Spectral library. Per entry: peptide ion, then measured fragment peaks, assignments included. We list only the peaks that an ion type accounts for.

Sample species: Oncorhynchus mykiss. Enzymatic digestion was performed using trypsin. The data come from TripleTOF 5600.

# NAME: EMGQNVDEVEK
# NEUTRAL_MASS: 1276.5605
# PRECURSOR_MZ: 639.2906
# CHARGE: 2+
Ion m/z	INTENSITY	label
233.097	15	a(2)
276.154	15	y(2)
300.132	23	int GQN
500.736	15	y(9)-NH3++
619.300	69	y(5)
718.347	16	y(6)
832.406	100	y(7)
960.479	23	y(8)
1017.499	8	y(9)
How sure: 0.99

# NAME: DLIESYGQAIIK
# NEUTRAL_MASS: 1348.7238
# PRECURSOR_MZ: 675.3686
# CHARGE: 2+
Ion m/z	INTENSITY	label
201.124	100	a(2)
229.115	88	b(2)
342.199	35	b(3)
444.316	29	y(4)
629.402	35	y(6)
879.496	82	y(8)
977.448	17	b(9)
990.532	23	y(9)-H2O
1008.536	95	y(9)
1121.598	23	y(10)
How sure: 0.99